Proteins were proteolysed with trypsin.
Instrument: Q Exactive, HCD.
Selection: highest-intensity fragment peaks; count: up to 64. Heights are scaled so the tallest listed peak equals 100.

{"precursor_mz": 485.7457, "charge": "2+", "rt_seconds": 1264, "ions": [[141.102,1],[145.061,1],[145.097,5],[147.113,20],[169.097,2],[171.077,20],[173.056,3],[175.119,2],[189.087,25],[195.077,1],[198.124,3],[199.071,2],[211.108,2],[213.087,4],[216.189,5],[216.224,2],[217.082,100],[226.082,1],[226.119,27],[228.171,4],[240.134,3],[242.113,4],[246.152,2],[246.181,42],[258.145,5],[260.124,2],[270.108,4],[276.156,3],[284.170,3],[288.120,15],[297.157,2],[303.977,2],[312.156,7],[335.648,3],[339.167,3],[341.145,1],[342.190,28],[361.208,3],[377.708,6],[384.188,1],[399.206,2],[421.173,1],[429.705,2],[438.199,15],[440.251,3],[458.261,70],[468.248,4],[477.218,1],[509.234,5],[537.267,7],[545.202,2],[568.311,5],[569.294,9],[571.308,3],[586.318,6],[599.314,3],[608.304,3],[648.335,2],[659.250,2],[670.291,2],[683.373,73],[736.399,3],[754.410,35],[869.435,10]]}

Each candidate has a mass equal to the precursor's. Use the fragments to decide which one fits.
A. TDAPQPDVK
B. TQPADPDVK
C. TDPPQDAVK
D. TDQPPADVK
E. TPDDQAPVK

Answer: A, TDAPQPDVK. Matched b and y ions per candidate: 12 for A, 5 for B, 6 for C, 7 for D and 3 for E.

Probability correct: 99%
Ions assigned: 147.113 -> y(1), 246.181 -> y(2), 361.208 -> y(3), 458.261 -> y(4), 586.318 -> y(5), 683.373 -> y(6), 342.190 -> y(6)++, 754.410 -> y(7), 377.708 -> y(7)++, 869.435 -> y(8), 217.082 -> b(2), 288.120 -> b(3), 228.171 -> y(2)-H2O, 440.251 -> y(4)-H2O, 568.311 -> y(5)-H2O, 569.294 -> y(5)-NH3, 736.399 -> y(7)-H2O, 199.071 -> b(2)-H2O, 270.108 -> b(3)-H2O, 189.087 -> a(2), 260.124 -> a(3), 141.102 -> internal AP-CO, 169.097 -> internal AP, 198.124 -> internal PQ-CO, 213.087 -> internal PD, 226.119 -> internal PQ, 297.157 -> internal APQ, 312.156 -> internal PDV, 341.145 -> internal QPD, 438.199 -> internal PQPD, 537.267 -> internal PQPDV